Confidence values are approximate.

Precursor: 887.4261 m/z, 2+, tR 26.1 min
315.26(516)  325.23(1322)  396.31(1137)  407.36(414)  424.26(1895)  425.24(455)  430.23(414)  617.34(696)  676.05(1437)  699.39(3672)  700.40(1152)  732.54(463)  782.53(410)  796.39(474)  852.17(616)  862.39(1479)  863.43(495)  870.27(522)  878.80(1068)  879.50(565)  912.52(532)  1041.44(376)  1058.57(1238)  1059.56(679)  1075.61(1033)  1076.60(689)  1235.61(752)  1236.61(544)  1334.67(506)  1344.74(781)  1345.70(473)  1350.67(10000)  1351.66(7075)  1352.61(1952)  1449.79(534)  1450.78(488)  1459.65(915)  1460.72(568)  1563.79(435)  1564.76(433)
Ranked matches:
- PINVPNNYYPGDDPAK	90%
Modifications: none | Formula: C80H116N20O26 | Backbone bonds with an ion: 7 of 15 | Residues whose order the peaks leave open: P1-I2, P5-Y8, P10-D12, P14-K16
Assigned peaks:
315.26: y3
325.23: b3
396.31: a4
407.36: b4-17
424.26: b4
425.24: b4 13C
430.23: y4
617.34: b6-18
676.05: y12^2
699.39: y7
700.40: y7 13C
732.54: b7-17
782.53: y14^2
862.39: y8
863.43: y8 13C
878.80: precursor-18^2
912.52: b8
1058.57: b9-17
1059.56: b9-17 13C
1075.61: b9
1076.60: b9 13C
1235.61: y11-18
1344.74: b12
1345.70: b12 13C
1350.67: y12
1351.66: y12 13C
1449.79: y13
1450.78: y13 13C
1459.65: b13
1460.72: b13 13C
1563.79: y14
1564.76: y14 13C

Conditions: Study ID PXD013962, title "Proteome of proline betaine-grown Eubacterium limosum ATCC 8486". The sample under study is from Eubacterium limosum. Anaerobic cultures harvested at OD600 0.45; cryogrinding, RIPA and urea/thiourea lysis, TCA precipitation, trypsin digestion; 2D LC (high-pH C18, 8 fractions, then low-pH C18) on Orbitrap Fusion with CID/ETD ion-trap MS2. The peptides come from proteins digested with trypsin. Instrument used: Orbitrap Fusion. Fragment masses are of low resolution, good to about 0.5 m/z.